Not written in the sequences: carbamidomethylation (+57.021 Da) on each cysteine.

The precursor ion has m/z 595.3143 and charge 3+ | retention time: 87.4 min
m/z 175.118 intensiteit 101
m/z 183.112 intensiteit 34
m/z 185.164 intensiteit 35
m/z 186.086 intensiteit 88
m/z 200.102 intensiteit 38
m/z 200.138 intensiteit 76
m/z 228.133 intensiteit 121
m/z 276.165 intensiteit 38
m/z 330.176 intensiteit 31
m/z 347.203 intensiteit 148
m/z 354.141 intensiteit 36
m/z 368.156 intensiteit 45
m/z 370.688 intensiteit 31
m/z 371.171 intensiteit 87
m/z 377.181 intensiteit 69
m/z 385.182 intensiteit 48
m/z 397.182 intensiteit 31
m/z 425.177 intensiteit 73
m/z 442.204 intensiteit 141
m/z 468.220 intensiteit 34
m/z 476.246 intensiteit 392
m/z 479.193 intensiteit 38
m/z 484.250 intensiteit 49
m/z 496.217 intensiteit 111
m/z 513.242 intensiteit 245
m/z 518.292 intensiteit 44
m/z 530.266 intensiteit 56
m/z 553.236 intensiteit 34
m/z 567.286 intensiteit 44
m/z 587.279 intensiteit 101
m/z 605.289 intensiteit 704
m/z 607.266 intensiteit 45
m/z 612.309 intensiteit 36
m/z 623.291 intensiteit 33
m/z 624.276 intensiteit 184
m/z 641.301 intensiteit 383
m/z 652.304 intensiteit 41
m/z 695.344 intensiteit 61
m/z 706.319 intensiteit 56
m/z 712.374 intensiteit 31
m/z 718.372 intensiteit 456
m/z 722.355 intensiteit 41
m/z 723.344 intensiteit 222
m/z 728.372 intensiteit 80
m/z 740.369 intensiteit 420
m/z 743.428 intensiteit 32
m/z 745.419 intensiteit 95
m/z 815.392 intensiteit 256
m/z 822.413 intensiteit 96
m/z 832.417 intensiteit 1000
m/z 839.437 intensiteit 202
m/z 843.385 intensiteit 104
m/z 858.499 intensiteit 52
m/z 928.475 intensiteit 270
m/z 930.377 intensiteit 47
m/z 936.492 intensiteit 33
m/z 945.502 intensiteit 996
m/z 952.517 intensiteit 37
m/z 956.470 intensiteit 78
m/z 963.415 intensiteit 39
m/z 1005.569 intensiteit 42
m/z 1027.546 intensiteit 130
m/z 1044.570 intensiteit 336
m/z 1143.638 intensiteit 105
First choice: AGQNAAQVVLNLEEATR
Assignment confidence: high
Formula: C74H126N24O27
Matched intensity: 85%
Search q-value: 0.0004
Precursor neutral mass: 1782.921 Da
Termini: one end was not made by the enzyme
Assigned peaks:
175.12: y1
186.09: internal GQ
200.10: internal AQ
200.14: internal QV-CO
228.13: internal QV
276.17: y2
330.18: y3-NH3
347.20: y3
354.14: b4-NH3
371.17: b4
385.18: internal QNAA
425.18: b5-NH3
442.20: b5
476.25: y4
496.22: b6-NH3
513.24: b6
587.28: y5-H2O
605.29: y5
623.29: b7-H2O
624.28: b7-NH3
641.30: b7
712.37: a8
718.37: y6
722.36: b8-H2O
723.34: b8-NH3
740.37: b8
815.39: y7-NH3
822.41: b9-NH3
832.42: y7
839.44: b9
928.48: y8-NH3
945.50: y8
952.52: b10
1027.55: y9-NH3
1044.57: y9
1143.64: y10

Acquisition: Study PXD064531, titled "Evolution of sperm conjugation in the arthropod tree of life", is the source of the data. Conditions of this sample: organism: Cuerna striata; material: spermatostyles (pooled from several males); extract: SDS-PAGE gel slice, in-gel tryptic digest; fraction: gel slice 3. Digestion enzyme: trypsin. Analysis was carried out on Orbitrap Fusion Lumos.